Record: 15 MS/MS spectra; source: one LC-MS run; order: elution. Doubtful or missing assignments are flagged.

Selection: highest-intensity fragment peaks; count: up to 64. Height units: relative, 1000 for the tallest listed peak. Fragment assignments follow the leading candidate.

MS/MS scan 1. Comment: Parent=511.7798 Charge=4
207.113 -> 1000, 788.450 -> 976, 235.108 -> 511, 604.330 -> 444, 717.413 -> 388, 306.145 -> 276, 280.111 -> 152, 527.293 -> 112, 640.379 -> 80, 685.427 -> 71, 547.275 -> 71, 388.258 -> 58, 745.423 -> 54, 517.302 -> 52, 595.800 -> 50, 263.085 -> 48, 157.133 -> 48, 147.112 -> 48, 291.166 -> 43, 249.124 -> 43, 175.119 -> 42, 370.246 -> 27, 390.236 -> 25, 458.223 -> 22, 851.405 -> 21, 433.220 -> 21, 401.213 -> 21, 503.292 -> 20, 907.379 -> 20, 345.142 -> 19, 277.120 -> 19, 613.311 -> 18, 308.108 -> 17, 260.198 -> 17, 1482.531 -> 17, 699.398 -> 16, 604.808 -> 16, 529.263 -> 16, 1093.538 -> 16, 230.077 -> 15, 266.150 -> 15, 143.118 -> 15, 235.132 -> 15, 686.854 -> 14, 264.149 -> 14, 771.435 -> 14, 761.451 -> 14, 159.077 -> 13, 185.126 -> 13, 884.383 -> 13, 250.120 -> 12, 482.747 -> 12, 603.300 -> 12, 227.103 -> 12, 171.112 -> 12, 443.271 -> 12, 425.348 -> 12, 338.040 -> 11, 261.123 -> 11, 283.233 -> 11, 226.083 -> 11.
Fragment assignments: no assignments
Best candidate: unassigned
Several fragments fit a peptide of similar m/z: AYALSEQLK (2+, m/z 511.78): y1 = 147.112; b2 = 235.108; y2 = 260.198; b3 = 306.145; y3 = 388.258; y4 = 517.302; y5 = 604.330; y6 = 717.413; y7 = 788.450

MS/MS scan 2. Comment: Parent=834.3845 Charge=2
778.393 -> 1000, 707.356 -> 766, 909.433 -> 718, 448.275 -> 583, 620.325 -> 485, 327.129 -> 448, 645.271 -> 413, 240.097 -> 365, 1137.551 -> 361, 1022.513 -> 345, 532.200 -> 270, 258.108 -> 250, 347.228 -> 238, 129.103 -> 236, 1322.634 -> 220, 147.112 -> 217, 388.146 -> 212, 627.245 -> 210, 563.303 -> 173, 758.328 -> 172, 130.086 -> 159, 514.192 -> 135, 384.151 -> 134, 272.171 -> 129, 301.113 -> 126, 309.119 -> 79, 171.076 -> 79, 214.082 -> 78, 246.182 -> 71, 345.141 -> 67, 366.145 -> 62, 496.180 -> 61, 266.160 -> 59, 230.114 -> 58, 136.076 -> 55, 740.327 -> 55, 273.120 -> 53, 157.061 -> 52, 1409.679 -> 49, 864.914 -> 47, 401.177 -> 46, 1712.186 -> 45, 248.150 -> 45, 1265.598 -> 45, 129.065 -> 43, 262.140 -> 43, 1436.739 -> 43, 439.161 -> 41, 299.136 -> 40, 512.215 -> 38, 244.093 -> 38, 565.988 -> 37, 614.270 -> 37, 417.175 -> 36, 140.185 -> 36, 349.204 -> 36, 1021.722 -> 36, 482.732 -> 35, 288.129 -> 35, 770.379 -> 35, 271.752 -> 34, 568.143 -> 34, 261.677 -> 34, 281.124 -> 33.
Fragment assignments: no assignments
Best candidate: no peptide assigned

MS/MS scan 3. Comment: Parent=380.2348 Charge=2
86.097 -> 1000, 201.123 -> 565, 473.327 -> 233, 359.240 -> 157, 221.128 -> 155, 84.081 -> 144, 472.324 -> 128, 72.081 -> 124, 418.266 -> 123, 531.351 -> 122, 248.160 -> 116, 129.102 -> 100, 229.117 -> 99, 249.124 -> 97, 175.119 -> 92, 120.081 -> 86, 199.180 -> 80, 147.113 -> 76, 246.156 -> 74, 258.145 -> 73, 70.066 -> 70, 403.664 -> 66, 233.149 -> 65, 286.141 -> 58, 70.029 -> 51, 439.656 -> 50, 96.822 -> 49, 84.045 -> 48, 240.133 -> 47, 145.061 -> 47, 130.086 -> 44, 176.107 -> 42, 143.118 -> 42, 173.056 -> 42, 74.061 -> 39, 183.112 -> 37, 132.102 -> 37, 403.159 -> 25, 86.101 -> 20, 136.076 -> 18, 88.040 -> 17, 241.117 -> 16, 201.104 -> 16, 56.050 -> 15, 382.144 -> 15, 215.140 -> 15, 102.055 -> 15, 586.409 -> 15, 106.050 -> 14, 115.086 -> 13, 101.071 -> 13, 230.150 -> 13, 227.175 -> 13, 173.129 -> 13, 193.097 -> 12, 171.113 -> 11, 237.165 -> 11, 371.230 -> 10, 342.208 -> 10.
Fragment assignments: y1 = 147.113; y2 = 248.160; y4 = 418.266; y5 = 531.351; b2 = 229.117; y1-H2O = 129.102; y1-NH3 = 130.086; y2-H2O = 230.150; a1 = 88.040; a2 = 201.123; p-H2O(2+) = 371.230; int LG-CO = 143.118; int LG = 171.113; int LL-CO = 199.180; int IT = 215.140; int LL = 227.175; immonium T = 74.061; immonium K-NH3 = 84.081; immonium L/I = 86.097
Best candidate: DLLGITK
Estimated confidence: 60%

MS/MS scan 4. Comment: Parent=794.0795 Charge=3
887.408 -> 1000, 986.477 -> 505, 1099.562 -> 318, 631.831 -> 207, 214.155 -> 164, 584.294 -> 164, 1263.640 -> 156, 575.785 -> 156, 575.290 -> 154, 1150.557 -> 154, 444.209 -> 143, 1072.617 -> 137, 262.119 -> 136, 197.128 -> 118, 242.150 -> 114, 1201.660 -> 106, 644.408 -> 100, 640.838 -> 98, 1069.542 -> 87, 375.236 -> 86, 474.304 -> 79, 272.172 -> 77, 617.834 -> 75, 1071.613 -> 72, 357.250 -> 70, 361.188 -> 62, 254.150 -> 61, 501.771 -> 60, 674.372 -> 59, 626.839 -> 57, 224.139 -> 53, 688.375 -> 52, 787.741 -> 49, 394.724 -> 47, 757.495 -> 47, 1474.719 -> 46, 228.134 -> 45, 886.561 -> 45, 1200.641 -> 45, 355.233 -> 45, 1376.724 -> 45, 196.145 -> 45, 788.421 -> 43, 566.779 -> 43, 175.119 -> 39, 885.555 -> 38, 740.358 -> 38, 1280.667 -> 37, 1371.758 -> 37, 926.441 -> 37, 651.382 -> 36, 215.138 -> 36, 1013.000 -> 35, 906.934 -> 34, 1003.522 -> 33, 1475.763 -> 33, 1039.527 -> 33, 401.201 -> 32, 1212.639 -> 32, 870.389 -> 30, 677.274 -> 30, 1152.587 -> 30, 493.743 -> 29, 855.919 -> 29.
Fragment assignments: no assignments
Best candidate: unassigned
Several fragments fit a peptide of similar m/z: QLINTVHVDM[+15.9949]LIVPLRDEEE (3+, m/z 793.75): b2 = 242.150; b3 = 355.233; y5 = 677.274; y7 = 887.408; y8 = 986.477; y9 = 1099.562; y10 = 1212.639; b11 = 1280.667; y12 = 1474.719

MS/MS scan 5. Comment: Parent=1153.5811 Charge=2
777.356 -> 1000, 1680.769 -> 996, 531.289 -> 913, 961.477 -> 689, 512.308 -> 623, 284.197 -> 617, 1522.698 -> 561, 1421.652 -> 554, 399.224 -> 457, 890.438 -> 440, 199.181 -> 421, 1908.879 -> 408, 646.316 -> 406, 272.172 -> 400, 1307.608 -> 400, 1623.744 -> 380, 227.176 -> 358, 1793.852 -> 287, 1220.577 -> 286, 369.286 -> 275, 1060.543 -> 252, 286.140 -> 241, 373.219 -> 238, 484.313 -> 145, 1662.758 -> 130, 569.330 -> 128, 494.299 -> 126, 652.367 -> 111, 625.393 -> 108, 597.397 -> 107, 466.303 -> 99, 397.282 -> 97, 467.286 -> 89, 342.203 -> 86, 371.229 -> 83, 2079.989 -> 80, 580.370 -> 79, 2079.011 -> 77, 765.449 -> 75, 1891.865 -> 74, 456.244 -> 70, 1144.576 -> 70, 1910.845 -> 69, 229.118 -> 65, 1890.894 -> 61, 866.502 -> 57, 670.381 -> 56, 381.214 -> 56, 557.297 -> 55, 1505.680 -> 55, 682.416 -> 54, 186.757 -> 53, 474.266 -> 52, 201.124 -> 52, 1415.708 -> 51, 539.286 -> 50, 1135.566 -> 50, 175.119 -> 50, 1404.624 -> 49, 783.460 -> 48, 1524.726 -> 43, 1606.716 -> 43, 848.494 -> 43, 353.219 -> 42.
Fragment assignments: no assignments
Best candidate: unidentified

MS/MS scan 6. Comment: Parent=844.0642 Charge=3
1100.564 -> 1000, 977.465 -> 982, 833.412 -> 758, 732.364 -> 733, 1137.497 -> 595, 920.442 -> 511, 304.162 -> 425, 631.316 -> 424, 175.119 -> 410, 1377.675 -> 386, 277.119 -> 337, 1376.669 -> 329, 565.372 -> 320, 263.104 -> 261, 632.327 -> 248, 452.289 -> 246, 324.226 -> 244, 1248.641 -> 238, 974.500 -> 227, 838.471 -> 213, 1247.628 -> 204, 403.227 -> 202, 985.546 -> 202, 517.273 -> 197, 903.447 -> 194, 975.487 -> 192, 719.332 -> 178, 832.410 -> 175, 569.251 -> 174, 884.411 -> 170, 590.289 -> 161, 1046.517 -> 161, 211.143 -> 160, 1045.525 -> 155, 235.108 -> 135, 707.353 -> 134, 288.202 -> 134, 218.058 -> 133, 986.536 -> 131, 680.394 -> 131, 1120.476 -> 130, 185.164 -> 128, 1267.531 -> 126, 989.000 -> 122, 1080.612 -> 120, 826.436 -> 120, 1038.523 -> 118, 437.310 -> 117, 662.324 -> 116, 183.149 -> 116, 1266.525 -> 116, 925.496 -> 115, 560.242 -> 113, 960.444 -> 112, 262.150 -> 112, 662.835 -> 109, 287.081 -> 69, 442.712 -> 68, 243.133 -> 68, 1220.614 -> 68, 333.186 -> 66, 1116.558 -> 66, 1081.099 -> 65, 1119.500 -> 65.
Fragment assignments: no assignments
Best candidate: not identified

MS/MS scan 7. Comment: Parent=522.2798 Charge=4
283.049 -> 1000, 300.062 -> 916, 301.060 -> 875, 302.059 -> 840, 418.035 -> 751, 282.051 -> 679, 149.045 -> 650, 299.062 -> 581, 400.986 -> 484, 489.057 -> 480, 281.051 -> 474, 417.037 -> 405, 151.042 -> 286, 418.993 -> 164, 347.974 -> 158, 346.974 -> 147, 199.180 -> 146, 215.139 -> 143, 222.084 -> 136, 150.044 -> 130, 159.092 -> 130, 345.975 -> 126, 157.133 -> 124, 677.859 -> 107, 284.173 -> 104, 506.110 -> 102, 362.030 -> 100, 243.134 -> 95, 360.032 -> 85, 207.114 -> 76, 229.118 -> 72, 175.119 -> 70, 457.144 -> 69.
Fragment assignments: no assignments
Best candidate: unassigned

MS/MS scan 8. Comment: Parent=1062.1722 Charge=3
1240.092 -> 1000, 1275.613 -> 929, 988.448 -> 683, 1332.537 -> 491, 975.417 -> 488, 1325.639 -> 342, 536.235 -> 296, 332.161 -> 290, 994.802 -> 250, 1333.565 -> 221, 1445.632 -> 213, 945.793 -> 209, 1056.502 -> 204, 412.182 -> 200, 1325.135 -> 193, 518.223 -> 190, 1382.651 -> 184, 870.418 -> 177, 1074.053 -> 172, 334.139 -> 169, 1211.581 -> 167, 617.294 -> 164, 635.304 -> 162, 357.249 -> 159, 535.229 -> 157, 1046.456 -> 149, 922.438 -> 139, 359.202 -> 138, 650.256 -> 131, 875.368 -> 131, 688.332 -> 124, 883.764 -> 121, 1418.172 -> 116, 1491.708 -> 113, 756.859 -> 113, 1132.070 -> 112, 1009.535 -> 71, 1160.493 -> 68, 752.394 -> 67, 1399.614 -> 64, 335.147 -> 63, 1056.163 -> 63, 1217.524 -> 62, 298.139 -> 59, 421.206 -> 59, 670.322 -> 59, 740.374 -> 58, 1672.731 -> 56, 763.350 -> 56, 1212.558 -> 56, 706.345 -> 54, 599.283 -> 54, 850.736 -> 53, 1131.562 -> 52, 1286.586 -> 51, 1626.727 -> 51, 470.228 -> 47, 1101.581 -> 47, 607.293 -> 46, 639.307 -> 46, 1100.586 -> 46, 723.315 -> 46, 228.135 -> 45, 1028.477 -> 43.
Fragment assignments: y3 = 359.202; y17(2+) = 1009.535; y18(2+) = 1074.053; y19(2+) = 1131.562; y20(2+) = 1211.581; y21(2+) = 1240.092; y22(2+) = 1275.613; y23(2+) = 1325.135; y24(2+) = 1382.651; y25(2+) = 1418.172; y26(2+) = 1491.708; y26(3+) = 994.802; b4 = 421.206; b5 = 536.235; b6 = 635.304; b7 = 706.345; b8 = 763.350; y4-H2O = 470.228; b3-H2O = 332.161; b5-H2O = 518.223; b6-H2O = 617.294; b7-H2O = 688.332; p-H2O(3+) = 1056.163; p-NH3(3+) = 1056.502; int VAG = 228.135; int FAD = 334.139; y19(2+) isotope = 1132.070; y23(2+) isotope = 1325.639
Best candidate: TTFADVAGC[+57.0215]DEAKEEVAELVEYLREPSR
Estimated confidence: 90%
Molecular formula: C136H214N36O50S
Precursor error: -2.6 ppm
Protein match: ATP-dependent zinc metalloprotease FtsH (ftsH, Q8X9L0)

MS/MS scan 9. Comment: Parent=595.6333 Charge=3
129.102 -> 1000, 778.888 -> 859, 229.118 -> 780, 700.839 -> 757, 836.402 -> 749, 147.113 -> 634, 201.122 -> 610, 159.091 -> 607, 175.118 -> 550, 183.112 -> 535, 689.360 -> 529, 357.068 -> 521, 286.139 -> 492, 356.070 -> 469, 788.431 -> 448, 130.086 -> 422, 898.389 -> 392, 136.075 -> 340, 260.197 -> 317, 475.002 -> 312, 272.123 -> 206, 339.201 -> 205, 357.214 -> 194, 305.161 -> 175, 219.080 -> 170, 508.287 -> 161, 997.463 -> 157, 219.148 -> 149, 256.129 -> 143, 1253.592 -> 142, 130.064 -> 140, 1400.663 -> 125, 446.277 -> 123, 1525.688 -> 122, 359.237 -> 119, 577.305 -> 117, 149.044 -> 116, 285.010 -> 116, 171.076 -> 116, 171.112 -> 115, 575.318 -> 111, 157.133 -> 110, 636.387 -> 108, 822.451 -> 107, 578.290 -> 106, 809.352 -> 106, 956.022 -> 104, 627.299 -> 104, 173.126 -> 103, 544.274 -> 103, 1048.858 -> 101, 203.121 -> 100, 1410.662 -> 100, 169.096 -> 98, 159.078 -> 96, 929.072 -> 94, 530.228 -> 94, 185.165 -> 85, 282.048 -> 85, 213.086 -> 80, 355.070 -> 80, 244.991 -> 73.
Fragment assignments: no assignments
Best candidate: unassigned

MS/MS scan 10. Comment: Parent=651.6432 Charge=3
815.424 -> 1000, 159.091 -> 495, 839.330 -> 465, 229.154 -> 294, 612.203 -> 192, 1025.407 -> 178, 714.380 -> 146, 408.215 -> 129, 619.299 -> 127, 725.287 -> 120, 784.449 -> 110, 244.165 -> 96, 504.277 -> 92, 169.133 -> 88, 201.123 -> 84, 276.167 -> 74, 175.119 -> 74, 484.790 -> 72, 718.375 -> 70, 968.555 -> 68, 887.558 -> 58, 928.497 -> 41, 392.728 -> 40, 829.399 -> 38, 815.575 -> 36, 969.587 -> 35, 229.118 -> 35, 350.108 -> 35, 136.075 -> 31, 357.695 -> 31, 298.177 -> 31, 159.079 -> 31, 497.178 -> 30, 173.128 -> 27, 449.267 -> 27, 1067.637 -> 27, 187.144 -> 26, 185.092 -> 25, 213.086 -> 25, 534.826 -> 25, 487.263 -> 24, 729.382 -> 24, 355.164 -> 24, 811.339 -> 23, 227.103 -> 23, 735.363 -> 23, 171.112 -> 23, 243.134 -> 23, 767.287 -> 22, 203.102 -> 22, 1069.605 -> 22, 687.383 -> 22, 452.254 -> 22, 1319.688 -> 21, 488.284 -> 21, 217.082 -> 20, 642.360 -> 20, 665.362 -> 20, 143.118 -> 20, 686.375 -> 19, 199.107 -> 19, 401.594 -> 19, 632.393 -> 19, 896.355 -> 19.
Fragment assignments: no assignments
Best candidate: unknown

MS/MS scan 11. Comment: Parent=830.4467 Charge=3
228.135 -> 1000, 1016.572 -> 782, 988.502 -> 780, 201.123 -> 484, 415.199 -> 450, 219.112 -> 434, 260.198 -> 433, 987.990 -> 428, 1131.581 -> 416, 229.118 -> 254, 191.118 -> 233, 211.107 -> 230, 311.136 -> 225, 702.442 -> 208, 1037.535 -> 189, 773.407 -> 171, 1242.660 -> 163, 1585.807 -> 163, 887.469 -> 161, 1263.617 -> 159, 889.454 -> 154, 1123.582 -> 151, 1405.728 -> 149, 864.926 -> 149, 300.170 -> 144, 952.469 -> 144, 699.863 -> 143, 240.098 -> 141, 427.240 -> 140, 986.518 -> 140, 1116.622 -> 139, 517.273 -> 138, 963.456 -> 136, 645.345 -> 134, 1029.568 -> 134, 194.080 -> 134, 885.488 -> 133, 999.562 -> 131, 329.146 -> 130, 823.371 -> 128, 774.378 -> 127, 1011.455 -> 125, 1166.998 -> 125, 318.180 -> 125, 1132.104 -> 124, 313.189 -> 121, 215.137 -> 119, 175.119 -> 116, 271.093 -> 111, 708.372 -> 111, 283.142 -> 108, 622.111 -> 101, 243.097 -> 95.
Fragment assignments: no assignments
Best candidate: unknown

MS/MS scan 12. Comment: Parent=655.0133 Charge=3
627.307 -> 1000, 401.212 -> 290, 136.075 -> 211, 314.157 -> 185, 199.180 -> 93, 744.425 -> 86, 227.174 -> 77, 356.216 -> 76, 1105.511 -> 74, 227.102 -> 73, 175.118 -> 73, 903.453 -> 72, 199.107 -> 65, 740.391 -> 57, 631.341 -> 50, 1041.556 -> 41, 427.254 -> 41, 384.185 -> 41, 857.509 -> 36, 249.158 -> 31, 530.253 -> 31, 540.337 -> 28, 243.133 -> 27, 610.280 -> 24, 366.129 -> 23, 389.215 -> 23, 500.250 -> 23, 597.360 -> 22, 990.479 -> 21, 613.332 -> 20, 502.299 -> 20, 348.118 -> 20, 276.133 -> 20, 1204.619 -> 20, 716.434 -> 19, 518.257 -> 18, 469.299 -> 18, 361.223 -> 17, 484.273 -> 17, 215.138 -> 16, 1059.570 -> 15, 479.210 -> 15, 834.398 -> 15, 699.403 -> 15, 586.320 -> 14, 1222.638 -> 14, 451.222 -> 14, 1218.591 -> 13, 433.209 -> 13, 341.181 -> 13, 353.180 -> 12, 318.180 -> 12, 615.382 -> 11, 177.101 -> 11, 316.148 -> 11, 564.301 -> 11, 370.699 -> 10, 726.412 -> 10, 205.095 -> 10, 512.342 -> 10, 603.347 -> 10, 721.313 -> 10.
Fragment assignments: no assignments
Best candidate: none found

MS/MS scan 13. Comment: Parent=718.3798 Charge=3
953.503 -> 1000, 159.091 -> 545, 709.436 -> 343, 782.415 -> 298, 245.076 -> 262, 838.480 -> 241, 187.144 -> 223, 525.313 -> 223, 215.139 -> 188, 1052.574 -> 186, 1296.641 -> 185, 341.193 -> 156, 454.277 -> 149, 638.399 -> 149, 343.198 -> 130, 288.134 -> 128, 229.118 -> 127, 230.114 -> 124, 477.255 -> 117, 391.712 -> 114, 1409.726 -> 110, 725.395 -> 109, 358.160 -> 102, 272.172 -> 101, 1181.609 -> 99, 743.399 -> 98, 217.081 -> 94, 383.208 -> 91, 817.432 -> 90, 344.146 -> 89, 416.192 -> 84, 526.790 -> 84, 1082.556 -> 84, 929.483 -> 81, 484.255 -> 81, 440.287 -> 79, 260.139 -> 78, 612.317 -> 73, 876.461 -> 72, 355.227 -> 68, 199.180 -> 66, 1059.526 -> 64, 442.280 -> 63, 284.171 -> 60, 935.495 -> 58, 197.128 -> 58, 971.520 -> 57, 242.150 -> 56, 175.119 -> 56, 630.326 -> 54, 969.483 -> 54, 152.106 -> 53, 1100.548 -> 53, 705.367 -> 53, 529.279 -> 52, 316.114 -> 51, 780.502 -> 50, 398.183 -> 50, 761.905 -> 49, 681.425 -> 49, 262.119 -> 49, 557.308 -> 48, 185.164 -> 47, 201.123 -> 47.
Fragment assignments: no assignments
Best candidate: no peptide assigned
Several fragments fit a peptide of similar m/z: IVQVIGAVVDVEFPQDAVPR (3+, m/z 717.73): y1 = 175.119; y2 = 272.172; b4 = 440.287; y4 = 442.280; y5 = 557.308; b7 = 681.425; b8 = 780.502; y7 = 782.415; y8 = 929.483

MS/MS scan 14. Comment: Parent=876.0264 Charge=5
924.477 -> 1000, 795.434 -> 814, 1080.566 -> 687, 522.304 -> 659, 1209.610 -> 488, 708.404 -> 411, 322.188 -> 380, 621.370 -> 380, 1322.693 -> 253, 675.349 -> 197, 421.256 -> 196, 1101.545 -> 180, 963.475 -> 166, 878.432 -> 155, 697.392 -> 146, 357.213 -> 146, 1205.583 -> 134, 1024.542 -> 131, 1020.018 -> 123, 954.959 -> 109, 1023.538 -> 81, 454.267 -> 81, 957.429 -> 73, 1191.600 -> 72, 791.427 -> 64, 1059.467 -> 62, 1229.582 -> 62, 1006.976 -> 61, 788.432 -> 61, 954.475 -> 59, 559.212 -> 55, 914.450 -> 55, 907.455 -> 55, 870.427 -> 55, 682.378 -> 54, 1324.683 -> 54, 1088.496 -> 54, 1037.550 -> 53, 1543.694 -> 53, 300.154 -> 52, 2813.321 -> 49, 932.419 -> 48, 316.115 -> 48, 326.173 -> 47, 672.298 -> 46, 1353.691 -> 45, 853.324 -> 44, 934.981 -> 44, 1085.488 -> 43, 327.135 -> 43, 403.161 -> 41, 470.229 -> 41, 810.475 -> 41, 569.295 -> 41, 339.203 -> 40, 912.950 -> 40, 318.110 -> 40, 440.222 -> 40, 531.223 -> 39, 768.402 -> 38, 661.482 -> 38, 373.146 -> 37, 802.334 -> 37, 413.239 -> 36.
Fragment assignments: y2 = 322.188; y3 = 421.256; y4 = 522.304; y5 = 621.370; y6 = 708.404; y7 = 795.434; y8 = 924.477; y9 = 1023.538; y10 = 1080.566; y11 = 1209.610; y12 = 1322.693; b4 = 357.213; b5 = 454.267; b6 = 569.295; b7 = 682.378; b8 = 810.475; b13 = 1353.691; b16(2+) = 878.432; b18(2+) = 963.475; b19(2+) = 1020.018; b20(2+) = 1101.545; y8-NH3 = 907.455; y11-H2O = 1191.600; b4-H2O = 339.203; b18-H2O(2+) = 954.475; b18-NH3(2+) = 954.959; int ELG = 300.154; int GEE = 316.115; int MGE = 318.110; int PDL = 326.173; int YY = 327.135; int ESW = 403.161; int ELGL = 413.239
Best candidate: IVGSPDLKPETSESWELGLYYMGEEGWLEGVESSVTVFR
Estimated confidence: 99%
Molecular formula: C198H295N45O65S
Precursor error: +1.7 ppm
Protein match: Colicin I receptor (cirA, P17315)

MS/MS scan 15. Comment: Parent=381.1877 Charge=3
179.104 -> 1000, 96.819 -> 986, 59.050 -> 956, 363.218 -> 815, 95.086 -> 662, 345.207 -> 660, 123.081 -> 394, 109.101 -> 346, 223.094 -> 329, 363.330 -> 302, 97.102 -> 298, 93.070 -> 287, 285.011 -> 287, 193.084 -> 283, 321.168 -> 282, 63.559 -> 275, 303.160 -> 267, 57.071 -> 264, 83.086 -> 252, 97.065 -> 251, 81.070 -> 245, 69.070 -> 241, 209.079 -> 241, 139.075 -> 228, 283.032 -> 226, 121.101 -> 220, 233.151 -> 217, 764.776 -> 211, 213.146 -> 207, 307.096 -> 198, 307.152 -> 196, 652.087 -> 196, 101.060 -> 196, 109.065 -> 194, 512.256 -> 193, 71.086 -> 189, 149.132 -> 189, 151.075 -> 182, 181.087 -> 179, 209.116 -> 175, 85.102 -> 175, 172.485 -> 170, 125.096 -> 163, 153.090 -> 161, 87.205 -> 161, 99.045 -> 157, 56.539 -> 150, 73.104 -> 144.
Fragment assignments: y2 = 193.084
Best candidate: APDGKTHELSS
Estimated confidence: 35%

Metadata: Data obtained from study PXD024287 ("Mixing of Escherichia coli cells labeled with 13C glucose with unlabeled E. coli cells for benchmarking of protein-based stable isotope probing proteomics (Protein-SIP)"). The sample derives from Escherichia coli. Experimental condition: strain: K-12; material: cell pellet; medium: M9 minimal medium with glucose. Proteolysis: trypsin. The mass spectrometer used was Q Exactive Plus, with HCD as the fragmentation method.